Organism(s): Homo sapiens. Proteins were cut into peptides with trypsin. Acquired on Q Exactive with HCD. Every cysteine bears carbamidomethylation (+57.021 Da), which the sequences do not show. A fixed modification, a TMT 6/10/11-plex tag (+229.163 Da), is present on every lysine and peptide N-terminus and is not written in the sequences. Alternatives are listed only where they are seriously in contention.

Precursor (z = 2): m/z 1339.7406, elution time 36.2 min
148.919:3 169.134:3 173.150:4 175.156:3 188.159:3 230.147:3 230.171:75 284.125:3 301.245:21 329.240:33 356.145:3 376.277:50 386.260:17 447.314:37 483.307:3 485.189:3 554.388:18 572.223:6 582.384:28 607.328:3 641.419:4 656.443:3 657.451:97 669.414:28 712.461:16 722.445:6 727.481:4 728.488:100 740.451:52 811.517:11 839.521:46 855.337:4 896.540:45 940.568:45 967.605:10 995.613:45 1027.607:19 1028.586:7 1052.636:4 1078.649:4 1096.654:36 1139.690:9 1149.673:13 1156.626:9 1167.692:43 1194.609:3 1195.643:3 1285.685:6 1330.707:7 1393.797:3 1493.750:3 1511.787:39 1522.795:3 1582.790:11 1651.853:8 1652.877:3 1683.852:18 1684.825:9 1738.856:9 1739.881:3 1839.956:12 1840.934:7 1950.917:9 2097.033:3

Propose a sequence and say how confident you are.
* VGPVSAVGVTAPEEESPDAPLAK (prob. 0.99)

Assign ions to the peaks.
- 728.488: y5
- 657.451: y4
- 230.171: whole tag
- 740.451: b6
- 376.277: y1
- 839.521: b7
- 995.613: b9
- 940.568: y7
- 896.540: b8
- 1167.692: b11
- 1511.787: y12
- 447.314: y2
- 1096.654: b10
- 329.240: b1
- 582.384: b4
- 669.414: b5
- 301.245: a1
- 1027.607: y8
- 554.388: a4
- 1683.852: y14
- 386.260: b2
- 712.461: a6
- 1149.673: b11-H2O
- 1839.956: y16
- 1156.626: y9
- 1651.853: b15
- 1285.685: y10
- 722.445: b6-H2O
- 572.223: internal-PEEES
- 1078.649: b10-H2O
- 641.419: a5
- 485.189: internal-PEEE
- 356.145: internal-PEE
- 284.125: internal-PDA
- 1393.797: b13
- 483.307: b3
- 1493.750: y12-H2O

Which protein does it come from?
Tenascin-X (TNXB, P22105), residues 2172 to 2194.

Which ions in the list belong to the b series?
b1, b2, b3, b4, b5, b6, b7, b8, b9, b10, b11, b13 and b15.

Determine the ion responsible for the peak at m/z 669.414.
Peak m/z 669.414 -> b5: the first 5 residues (VGPVS), charge 1+.